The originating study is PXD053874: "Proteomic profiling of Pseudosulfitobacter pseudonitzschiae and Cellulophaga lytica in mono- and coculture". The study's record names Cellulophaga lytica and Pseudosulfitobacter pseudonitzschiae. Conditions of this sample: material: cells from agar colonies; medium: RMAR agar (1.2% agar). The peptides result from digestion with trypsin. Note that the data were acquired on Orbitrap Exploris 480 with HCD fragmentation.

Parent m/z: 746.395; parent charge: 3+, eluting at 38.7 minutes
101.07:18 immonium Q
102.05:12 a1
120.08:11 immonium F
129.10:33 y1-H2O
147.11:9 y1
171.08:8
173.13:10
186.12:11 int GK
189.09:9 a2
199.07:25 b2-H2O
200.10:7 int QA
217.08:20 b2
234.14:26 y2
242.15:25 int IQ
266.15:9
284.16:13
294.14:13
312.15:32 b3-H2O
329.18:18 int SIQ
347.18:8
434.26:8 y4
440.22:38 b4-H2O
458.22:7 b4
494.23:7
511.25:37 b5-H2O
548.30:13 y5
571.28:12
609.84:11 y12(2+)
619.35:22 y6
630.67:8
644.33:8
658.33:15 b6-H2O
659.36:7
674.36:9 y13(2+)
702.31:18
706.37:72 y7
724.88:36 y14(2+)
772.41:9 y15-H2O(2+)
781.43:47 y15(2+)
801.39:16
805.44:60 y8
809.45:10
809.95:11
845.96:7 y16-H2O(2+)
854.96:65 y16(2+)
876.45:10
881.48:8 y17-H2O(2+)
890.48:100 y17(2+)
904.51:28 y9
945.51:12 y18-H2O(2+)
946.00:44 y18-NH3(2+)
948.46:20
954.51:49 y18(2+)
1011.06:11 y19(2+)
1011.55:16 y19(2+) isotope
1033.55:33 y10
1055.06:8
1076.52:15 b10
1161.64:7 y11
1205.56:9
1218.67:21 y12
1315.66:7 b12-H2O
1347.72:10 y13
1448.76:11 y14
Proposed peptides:
1) ESIQAFLTEGKEVVSANSISK, probability 99%
Modifications: none; Matched intensity: 84%; Cleavages seen: 18 of 20; Source protein: Nitrogen-fixing NifU domain-containing protein (Celly_1898, F0RCM4); Location: 185-205; Precursor neutral mass: 2236.163 Da